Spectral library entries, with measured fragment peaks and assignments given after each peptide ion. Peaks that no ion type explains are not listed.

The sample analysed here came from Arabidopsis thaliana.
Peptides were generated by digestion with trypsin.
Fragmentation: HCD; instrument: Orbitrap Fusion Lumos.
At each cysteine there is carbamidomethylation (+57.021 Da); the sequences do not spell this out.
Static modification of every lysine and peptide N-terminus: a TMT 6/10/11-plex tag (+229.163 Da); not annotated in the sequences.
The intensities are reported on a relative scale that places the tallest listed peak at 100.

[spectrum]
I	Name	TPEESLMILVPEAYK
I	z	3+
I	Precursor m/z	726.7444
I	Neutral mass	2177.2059
m/e        norm. int. label
--------------------------------
836.472    100        y(5)
1017.513   61         b(7)
886.473    48         b(6)
610.377    24         y(3)
1130.596   23         b(8)
376.277    20         y(1)
773.389    18         b(5)
539.340    17         y(2)
418.740    16         y(5) 2+
755.378    13         b(5)-H2O
1243.679   12         b(9)
739.419    10         y(4)
230.170    9          tag ion
227.103    9          int PE
935.542    8          y(6)
136.076    5          imm Y
199.108    5          int PE-CO
686.356    5          b(4)
298.140    5          int PEA
1342.750   4          b(10)
331.218    3          b(1)
868.463    3          b(6)-H2O
1048.625   3          y(7)
721.408    2          y(4)-H2O
858.479    2          a(6)
557.311    2          b(3)
245.132    2          int LM
818.464    2          y(5)-H2O
227.175    2          int IL
989.519    2          a(7)
999.508    1          b(7)-H2O
468.275    1          y(6) 2+
P(correct): 0.99

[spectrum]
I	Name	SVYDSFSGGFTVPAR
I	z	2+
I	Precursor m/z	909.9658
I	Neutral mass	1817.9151
m/e        norm. int. label
--------------------------------
230.170    100        tag ion
1125.567   87         y(11)
694.361    73         b(4)
175.119    68         y(1)
1403.655   41         y(13)
317.202    41         b(1)
416.271    38         b(2)
343.209    29         y(3)
900.961    27         prec-H2O 2+
891.473    26         y(9)
120.081    23         imm F
326.182    23         y(3)-NH3
1240.593   22         y(12)
1502.730   21         y(14)
1129.534   20         b(9)
781.395    18         b(5)
289.207    17         a(1)
1359.635   16         b(11)-H2O
388.275    14         a(2)
1377.650   14         b(11)
1015.490   14         b(7)
P(correct): 0.99